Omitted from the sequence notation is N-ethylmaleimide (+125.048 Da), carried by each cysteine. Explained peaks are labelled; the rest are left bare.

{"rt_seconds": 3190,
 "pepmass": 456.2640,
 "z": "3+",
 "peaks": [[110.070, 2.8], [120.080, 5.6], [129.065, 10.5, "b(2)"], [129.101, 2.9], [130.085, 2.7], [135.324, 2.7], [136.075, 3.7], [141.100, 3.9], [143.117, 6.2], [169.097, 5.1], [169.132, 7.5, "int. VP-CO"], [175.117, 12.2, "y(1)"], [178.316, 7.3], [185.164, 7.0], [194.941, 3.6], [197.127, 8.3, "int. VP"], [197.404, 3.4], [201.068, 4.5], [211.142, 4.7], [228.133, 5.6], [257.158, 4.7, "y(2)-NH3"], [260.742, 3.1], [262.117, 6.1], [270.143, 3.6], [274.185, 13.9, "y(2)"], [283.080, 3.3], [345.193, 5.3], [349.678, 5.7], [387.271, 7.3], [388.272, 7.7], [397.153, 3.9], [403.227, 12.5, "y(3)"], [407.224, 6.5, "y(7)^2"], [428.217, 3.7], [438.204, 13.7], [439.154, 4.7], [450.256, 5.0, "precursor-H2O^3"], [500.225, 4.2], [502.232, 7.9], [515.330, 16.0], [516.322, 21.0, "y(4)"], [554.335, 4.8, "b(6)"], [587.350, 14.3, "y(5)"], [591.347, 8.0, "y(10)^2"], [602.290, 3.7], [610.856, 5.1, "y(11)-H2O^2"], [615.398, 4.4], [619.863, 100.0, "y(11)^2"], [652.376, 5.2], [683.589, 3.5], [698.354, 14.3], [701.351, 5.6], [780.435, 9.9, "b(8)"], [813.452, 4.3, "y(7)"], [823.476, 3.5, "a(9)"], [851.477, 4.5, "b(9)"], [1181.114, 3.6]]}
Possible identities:
  GAGLRVPEAIEVR 0.99
Share of listed intensity explained: 55%
Cleavages seen: 8 of 12
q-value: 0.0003
Residues whose order the peaks leave open: G1-A2, L4-V6, P7-E8

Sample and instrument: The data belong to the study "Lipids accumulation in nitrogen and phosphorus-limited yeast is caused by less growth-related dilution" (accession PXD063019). The study covers Yarrowia lipolytica and Rhodotorula toruloides. Digestion protease: trypsin. Fragmentation used: HCD.